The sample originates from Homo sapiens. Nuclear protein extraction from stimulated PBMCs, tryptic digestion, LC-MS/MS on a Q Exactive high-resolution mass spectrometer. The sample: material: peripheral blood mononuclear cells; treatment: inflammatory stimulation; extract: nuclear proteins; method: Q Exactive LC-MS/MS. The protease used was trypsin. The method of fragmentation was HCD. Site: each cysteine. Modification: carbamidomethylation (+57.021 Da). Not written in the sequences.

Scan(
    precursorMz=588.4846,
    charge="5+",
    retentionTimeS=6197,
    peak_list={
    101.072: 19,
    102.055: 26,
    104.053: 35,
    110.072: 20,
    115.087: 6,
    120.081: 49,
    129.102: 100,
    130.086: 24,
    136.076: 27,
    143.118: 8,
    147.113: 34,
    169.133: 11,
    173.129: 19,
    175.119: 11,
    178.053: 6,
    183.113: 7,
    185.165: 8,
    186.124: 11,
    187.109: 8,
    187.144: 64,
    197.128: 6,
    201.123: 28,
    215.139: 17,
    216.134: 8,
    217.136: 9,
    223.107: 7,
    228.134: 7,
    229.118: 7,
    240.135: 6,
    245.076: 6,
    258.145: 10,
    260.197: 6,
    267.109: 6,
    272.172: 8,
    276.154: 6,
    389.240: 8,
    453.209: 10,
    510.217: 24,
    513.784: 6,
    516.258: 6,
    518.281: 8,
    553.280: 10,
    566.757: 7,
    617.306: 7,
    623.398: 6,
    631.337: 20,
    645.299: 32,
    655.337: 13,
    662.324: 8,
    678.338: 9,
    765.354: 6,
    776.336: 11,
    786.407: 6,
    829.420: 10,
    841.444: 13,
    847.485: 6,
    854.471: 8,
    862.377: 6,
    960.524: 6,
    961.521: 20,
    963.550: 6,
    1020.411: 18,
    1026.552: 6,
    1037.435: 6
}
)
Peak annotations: 147.113: y1 +K; 276.154: y2 +E; 389.240: y3 +L; 518.281: y4 +E; 655.337: y5 +H; 841.444: y7 +SV; 1026.552: y9 +GK; 513.784: y9(2+); 678.338: y12(2+) +DDV; 829.420: y15(2+) +SSK; 553.280: y15(3+); 662.324: b5; 1037.435: b8 +MED; 129.102: y1-H2O; 130.086: y1-NH3; 258.145: y2-H2O; 516.258: b4-NH3; 645.299: b5-NH3; 776.336: b6-NH3; 1020.411: b8-NH3; 510.217: b8-H2O(2+); 566.757: b9-H2O(2+); 101.072: a1; 186.124: int. GK; 187.109: int. SV; 201.123: int. DL-CO; 216.134: int. SK; 229.118: int. DL; 245.076: int. ED; 267.109: int. HE; 453.209: int. SVHE; 102.055: imm(E); 104.053: imm(M); 110.072: imm(H); 120.081: imm(F)
Best candidate: QFRTEMEDLMSSKDDVGKSVHELEK (confidence 90%)
Modified residues: none | Formula: C123H200N34O45S2 | Theoretical neutral mass: 2937.3848 Da | Precursor error: +0.6 ppm | Matched intensity: 65% | Source protein: Myosin-9 (MYH9, P35579) | Protein positions: 1501-1525 | Precursor neutral mass: 2937.387 Da | Residues whose order the peaks leave open: Q1-E5, M6-D8, L9-M10, S11-K13, D14-V16, G17-K18, S19-V20